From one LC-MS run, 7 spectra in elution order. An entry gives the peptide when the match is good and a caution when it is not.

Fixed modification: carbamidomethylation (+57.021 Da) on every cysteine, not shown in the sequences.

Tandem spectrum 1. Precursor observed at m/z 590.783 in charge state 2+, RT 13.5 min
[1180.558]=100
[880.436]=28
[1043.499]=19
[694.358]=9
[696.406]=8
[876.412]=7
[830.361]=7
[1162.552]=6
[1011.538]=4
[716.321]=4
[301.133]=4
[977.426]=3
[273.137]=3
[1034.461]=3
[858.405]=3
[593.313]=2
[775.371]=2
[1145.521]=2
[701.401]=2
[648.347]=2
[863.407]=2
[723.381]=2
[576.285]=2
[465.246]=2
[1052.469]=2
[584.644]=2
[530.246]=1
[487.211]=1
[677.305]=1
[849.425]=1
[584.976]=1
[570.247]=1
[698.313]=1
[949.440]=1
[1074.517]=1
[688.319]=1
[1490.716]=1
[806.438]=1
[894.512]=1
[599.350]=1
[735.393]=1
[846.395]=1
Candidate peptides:
- HYWTQNFGK - 99%
Mods: none
Cleavages seen: 8 of 8
Ion assignments: 273.14 a2, 301.13 b2, 465.25 y4, 487.21 b3, 570.25 b4-18, 576.29 y5-17, 593.31 y5, 688.32 a5, 694.36 y6, 698.31 b5-18, 716.32 b5, 830.36 b6, 863.41 y7-17, 880.44 y7, 949.44 a7, 977.43 b7, 1034.46 b8, 1043.50 y8, 1180.56 precursor

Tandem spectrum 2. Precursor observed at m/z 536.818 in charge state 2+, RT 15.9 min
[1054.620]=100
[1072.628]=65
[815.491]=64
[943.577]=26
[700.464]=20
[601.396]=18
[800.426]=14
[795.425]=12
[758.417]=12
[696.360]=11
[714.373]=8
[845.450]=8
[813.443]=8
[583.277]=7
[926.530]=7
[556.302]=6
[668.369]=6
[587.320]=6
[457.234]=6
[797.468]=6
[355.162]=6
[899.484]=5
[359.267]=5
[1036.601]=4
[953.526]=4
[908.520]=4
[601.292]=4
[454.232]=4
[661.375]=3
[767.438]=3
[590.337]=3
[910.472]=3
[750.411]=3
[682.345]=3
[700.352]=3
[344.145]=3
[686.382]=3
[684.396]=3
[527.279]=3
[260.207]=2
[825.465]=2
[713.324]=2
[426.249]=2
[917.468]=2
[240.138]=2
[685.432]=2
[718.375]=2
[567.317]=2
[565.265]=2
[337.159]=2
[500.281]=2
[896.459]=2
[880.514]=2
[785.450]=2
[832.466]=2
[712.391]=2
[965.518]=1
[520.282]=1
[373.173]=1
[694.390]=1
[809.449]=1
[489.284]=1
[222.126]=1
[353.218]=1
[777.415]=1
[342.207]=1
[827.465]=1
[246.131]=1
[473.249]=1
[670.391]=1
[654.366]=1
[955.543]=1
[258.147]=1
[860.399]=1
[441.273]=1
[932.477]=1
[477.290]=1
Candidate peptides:
- EKDVELVLK - 99%
Mods: none
Cleavages seen: 8 of 8
Ion assignments: 240.14 b2-18, 258.15 b2, 342.21 int. VEL, 344.15 int. DVE, 355.16 b3-18, 359.27 y3, 373.17 b3, 441.27 int. VELV, 454.23 b4-18, 457.23 int. DVEL, 583.28 b5-18, 601.29 b5, 601.40 y5, 696.36 b6-18, 700.46 y6, 714.37 b6, 785.45 a7, 795.43 b7-18, 813.44 b7, 815.49 y7, 908.52 b8-18, 926.53 b8, 943.58 y8, 1072.63 precursor

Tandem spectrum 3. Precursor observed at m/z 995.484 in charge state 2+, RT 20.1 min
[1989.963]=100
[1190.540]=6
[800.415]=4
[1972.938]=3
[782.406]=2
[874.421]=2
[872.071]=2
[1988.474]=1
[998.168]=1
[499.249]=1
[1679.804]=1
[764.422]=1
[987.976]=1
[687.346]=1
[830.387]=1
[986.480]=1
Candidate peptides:
- IEAGQTSLPM[Oxidation]DQVDAAAEK - 60%
- anything else - 40%
Ion assignments: 499.25 b5, 782.41 b8-18, 800.42 b8, 830.39 y16-17^2+, 874.42 y17^2+, 986.48 precursor-18^2+, 1190.54 y11

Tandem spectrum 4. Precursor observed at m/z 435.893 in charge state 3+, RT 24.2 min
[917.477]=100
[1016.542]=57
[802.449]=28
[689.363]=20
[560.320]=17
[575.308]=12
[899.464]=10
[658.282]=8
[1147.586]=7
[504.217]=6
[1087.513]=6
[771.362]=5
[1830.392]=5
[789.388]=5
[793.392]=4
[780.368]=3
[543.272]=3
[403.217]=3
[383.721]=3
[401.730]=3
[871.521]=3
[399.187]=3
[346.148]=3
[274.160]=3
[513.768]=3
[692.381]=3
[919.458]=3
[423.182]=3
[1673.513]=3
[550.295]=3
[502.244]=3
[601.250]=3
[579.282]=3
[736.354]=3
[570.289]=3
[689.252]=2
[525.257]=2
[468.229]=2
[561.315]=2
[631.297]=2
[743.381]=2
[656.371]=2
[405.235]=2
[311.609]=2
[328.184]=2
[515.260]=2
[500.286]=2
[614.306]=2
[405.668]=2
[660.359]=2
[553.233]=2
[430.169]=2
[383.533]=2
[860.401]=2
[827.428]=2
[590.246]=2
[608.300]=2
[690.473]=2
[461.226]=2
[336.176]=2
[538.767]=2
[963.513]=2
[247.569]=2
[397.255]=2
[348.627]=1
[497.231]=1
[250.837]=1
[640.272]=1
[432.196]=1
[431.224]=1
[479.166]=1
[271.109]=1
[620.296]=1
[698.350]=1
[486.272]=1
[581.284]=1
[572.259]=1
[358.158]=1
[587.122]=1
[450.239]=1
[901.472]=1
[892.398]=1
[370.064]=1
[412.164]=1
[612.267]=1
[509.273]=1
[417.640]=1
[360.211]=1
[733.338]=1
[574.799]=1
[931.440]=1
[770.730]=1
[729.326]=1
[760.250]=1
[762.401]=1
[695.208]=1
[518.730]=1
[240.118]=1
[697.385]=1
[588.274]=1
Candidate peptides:
- SAMVDLEYHLK - 99%
Mods: none
Cleavages seen: 7 of 10
Ion assignments: 336.18 y5-18^2+, 397.26 y3, 401.73 y6^2+, 450.24 y7-18^2+, 504.22 b5, 560.32 y4, 689.36 y5, 802.45 y6, 899.46 y7-18, 917.48 y7, 1016.54 y8, 1147.59 y9

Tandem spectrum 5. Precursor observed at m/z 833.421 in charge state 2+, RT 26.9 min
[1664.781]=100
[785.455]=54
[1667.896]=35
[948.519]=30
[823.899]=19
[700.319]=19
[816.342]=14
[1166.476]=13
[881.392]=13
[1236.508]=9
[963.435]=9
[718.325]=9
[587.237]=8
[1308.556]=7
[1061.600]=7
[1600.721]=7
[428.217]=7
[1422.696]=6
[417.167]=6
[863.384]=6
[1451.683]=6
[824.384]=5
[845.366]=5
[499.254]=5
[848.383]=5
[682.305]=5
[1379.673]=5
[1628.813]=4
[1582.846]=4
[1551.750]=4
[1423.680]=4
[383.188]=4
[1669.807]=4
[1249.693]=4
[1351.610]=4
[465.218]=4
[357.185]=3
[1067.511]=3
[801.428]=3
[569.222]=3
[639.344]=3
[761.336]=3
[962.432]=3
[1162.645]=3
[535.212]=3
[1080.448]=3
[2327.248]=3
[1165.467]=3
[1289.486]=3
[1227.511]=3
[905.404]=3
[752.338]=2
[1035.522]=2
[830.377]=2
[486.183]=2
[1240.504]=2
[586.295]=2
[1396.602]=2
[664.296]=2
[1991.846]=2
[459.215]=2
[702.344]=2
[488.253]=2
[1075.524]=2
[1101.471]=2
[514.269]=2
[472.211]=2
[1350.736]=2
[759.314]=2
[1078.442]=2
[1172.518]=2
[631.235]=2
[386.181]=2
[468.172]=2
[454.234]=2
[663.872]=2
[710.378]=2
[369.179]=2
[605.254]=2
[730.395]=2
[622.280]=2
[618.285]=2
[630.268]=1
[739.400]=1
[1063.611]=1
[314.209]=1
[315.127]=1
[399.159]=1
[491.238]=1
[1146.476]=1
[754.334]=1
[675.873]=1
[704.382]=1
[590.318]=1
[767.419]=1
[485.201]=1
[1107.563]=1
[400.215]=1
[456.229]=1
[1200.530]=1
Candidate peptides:
- DAETSTLYPSQNLVK - 90%
Mods: none
Cleavages seen: 6 of 14
Ion assignments: 399.16 b4-18, 417.17 b4, 486.18 b5-18, 587.24 b6-18, 639.34 int. PSQNLV, 675.87 y12^2+, 700.32 b7-18, 718.33 b7, 785.46 y7, 863.38 b8-18, 881.39 b8, 948.52 y8, 1061.60 y9, 1162.65 y10, 1249.69 y11, 1350.74 y12
Further peaks fit a co-eluting peptide: AGDLAASDFGFM[Oxidation]GM[Oxidation]GGK, charge 2, m/z 832.36; its peaks: 428.22 b5, 465.22 y5, 499.25 b6, 816.34 y8, 848.38 b9, 905.40 b10, 1078.44 y10, 1165.47 y11, 1236.51 y12

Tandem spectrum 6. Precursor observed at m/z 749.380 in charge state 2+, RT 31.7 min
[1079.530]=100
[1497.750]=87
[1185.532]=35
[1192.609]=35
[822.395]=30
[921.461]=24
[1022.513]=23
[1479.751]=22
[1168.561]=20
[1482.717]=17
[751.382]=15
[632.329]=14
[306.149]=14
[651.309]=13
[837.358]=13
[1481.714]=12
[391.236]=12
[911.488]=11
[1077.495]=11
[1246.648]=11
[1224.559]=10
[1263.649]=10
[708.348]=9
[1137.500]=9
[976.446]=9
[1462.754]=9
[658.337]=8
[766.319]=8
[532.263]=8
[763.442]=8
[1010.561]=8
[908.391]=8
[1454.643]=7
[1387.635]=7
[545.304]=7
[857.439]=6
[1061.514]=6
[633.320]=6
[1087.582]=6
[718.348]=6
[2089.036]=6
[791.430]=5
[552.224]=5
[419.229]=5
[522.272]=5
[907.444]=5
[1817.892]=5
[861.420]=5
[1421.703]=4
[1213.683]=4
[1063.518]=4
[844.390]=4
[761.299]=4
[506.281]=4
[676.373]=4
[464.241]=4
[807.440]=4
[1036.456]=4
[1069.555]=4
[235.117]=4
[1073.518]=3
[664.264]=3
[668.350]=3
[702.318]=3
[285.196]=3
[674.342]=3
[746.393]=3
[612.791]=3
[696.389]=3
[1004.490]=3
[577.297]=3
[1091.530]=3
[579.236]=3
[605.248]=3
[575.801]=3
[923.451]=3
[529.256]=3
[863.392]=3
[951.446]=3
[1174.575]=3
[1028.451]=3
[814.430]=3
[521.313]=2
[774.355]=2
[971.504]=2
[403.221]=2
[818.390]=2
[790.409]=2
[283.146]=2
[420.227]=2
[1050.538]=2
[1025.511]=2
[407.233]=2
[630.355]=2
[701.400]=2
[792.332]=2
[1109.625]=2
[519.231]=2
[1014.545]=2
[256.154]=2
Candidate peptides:
- YAAIGTVNWGNFGK - 99%
Mods: none
Cleavages seen: 8 of 13
Ion assignments: 306.15 b3, 391.24 a4, 419.23 b4, 522.27 y5, 577.30 b6, 632.33 y12^2+, 676.37 b7, 708.35 y6, 790.41 b8, 822.40 y7, 921.46 y8, 1004.49 y9-18, 1022.51 y9, 1061.51 y10-18, 1079.53 y10, 1192.61 y11, 1263.65 y12, 1497.75 precursor

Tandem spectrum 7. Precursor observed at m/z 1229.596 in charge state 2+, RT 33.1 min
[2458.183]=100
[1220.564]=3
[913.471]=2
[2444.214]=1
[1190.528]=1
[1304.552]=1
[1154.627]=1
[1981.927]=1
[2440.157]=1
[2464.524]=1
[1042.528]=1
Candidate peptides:
- WTVADNLIQINPNEDNQM[Oxidation]QAK - 60%
- anything else - 40%
Ion assignments: 913.47 b8, 1154.63 b10, 1190.53 y10, 1220.56 precursor-18^2+, 1304.55 y11

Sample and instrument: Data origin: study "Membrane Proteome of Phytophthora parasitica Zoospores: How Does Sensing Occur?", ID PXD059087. The sample originates from Phytophthora nicotianae. The sample: material: zoospore flagella membrane fraction; time: zoospore stage; medium: V8 liquid medium, then 2% water agar for 7 days, zoospores released in water; extract: membrane-enriched (Mem-PER), SDS-PAGE gel band in-gel tryptic digest. The enzyme used for digestion was trypsin. MS instrument: timsTOF Pro.